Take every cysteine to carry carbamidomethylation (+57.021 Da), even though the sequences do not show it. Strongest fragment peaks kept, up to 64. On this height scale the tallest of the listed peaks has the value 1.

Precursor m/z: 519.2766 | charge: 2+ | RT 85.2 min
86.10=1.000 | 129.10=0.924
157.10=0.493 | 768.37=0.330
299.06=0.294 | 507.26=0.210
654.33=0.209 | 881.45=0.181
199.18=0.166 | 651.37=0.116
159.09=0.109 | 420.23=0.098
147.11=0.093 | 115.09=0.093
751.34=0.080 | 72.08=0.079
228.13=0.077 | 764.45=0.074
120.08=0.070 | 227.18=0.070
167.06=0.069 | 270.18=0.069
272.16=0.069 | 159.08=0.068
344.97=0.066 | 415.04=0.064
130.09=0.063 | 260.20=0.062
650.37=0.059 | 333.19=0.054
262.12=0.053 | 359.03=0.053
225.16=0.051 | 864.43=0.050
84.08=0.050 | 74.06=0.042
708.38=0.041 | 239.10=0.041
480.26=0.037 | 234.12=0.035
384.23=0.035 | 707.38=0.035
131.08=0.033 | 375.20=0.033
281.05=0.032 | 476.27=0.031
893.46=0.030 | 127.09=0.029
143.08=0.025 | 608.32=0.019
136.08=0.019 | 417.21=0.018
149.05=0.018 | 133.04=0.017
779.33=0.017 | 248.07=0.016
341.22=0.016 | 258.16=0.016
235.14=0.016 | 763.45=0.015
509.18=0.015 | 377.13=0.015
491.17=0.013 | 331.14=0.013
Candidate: (carb)-ILNFSCLK (99%)
Mods: carbamylation on the N-terminus; Formula: C46H76N12O13S; Calculated monoisotopic mass: 1036.5376 Da; Error: +1.1 ppm; Intensity explained: 67%; Protein match: Zinc finger protein 518A (ZNF518A, Q6AHZ1); Residues: 116-123; Species: Homo sapiens; Precursor neutral mass: 1036.539 Da
Marked peaks:
147.11: y1
260.20: y2
420.23: y3
507.26: y4
654.33: y5
768.37: y6
881.45: y7
157.10: b1
270.18: b2
384.23: b3
130.09: y1-NH3
751.34: y6-NH3
864.43: y7-NH3
129.10: a1
228.13: internal LN
234.12: internal NF-CO
248.07: internal SC
262.12: internal NF
375.20: internal LNF
509.18: internal NFSC
84.08: imm(K-NH3)
86.10: imm(L/I)
120.08: imm(F)
133.04: imm(C(cam))

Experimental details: Organism of origin: Homo sapiens. The sample: strain: U2OS; treatment: hydroxyurea; time: 2 h; extract: His10-SUMO-2 conjugate purification (denaturing). The peptides come from proteins digested with trypsin. Fragmented by HCD.